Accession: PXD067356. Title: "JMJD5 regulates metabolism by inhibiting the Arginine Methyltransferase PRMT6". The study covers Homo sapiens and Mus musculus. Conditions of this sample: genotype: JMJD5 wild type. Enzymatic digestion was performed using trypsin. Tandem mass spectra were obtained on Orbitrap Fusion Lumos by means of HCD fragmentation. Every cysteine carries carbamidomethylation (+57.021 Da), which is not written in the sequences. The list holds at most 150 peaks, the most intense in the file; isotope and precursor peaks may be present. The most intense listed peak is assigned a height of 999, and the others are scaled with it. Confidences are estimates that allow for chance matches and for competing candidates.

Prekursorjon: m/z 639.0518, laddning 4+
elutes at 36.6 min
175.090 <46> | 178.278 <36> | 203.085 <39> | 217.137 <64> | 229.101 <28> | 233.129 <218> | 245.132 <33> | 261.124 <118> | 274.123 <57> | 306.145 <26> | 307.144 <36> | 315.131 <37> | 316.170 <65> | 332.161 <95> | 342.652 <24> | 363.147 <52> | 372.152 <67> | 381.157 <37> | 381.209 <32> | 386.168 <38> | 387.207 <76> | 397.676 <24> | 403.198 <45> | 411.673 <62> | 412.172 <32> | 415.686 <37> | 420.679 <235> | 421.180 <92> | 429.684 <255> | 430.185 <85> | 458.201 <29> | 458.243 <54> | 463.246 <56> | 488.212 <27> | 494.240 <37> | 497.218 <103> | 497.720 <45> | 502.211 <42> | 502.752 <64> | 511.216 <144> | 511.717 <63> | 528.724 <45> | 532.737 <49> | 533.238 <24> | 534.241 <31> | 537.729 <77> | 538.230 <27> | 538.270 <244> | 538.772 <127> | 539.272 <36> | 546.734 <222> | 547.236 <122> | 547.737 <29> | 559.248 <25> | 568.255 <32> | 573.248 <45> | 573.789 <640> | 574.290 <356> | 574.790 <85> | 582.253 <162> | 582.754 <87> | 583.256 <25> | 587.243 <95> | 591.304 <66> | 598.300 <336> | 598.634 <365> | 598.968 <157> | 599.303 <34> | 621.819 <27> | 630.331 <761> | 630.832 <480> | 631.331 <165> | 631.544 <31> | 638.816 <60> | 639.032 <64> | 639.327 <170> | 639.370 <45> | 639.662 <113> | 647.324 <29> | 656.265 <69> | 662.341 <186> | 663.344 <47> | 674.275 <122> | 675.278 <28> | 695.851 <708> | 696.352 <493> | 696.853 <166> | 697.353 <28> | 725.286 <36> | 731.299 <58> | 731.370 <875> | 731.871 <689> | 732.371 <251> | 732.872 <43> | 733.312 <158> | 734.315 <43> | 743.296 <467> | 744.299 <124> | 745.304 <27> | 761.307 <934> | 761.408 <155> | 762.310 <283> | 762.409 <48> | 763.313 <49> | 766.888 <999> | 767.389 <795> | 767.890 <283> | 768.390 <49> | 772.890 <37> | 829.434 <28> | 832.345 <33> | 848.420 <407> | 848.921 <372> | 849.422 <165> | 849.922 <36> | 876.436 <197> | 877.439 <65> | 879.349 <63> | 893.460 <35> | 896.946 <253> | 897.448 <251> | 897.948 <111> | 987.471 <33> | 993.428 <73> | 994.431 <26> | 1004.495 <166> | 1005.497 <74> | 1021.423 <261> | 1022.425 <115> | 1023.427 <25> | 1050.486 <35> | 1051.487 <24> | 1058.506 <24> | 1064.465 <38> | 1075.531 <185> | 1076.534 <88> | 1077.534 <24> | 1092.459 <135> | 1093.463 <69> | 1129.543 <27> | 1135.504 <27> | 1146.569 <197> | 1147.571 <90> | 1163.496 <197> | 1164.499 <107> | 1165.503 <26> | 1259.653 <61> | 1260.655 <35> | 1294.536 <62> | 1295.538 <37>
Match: ADRDESSPYAAMLAAQDVAQRCK
Match probability: 99%
PTMs: only the fixed ones; Chemical formula: C104H169N33O38S2; Precursor mass error: +1.3 ppm; Share of listed intensity explained: 93%; Bonds covered: 18 of 22; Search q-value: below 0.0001; Order not shown by the fragments: A1-D4, C22-K23
Fragment assignments:
307.144,y2
463.246,y3
591.304,y4
662.341,y5
761.408,y6
381.209,y6²⁺
876.436,y7
1004.495,y8
502.752,y8²⁺
1075.531,y9
538.270,y9²⁺
1146.569,y10
573.789,y10²⁺
1259.653,y11
630.331,y11²⁺
695.851,y12²⁺
731.370,y13²⁺
766.888,y14²⁺
848.420,y15²⁺
896.946,y16²⁺
598.300,y16³⁺
458.201,b4
587.243,b5
674.275,b6
761.307,b7
381.157,b7²⁺
429.684,b8²⁺
1021.423,b9
511.216,b9²⁺
1092.459,b10
546.734,b10²⁺
1163.496,b11
582.253,b11²⁺
1294.536,b12
987.471,y8-NH3
494.240,y8-NH3²⁺
1058.506,y9-NH3
1129.543,y10-NH3
621.819,y11-NH3²⁺
656.265,b6-H2O
743.296,b7-H2O
372.152,b7-H2O²⁺
420.679,b8-H2O²⁺
502.211,b9-H2O²⁺
537.729,b10-H2O²⁺
573.248,b11-H2O²⁺
559.248,a5
733.312,a7
993.428,a9
1064.465,a10
1135.504,a11
175.090,int AM-CO
203.085,int AM
217.137,int ML-CO
233.129,int PY-CO
245.132,int ML
261.124,int PY
274.123,int AAM
306.145,int YAA
315.131,int AQD
316.170,int AML
332.161,int PYA
386.168,int AAQD
387.207,int AAML
403.198,int PYAA
488.212,int RDES
534.241,int PYAAM
647.324,int PYAAML
421.180,b8-H2O²⁺ M+1
430.185,b8²⁺ M+1
511.717,b9²⁺ M+1
538.230,b10-H2O²⁺ M+1
538.772,y9²⁺ M+1
539.272,y9²⁺ M+2
547.236,b10²⁺ M+1
547.737,b10²⁺ M+2
574.290,y10²⁺ M+1
574.790,y10²⁺ M+2
582.754,b11²⁺ M+1
583.256,b11²⁺ M+2
598.634,y16³⁺ M+1
598.968,y16³⁺ M+2
599.303,y16³⁺ M+3
630.832,y11²⁺ M+1
631.331,y11²⁺ M+2
663.344,y5 M+1
675.278,b6 M+1
696.352,y12²⁺ M+1
696.853,y12²⁺ M+2
697.353,y12²⁺ M+3
731.871,y13²⁺ M+1
732.371,y13²⁺ M+2
732.872,y13²⁺ M+3
734.315,a7 M+1
744.299,b7-H2O M+1
745.304,b7-H2O M+2
762.310,b7 M+1
762.409,y6 M+1
763.313,b7 M+2
767.389,y14²⁺ M+1
767.890,y14²⁺ M+2
768.390,y14²⁺ M+3
848.921,y15²⁺ M+1
849.422,y15²⁺ M+2
849.922,y15²⁺ M+3
877.439,y7 M+1
897.448,y16²⁺ M+1
897.948,y16²⁺ M+2
994.431,a9 M+1
1005.497,y8 M+1
1022.425,b9 M+1
1023.427,b9 M+2
1076.534,y9 M+1
1077.534,y9 M+2
1093.463,b10 M+1
1147.571,y10 M+1
1164.499,b11 M+1
1165.503,b11 M+2
1260.655,y11 M+1
1295.538,b12 M+1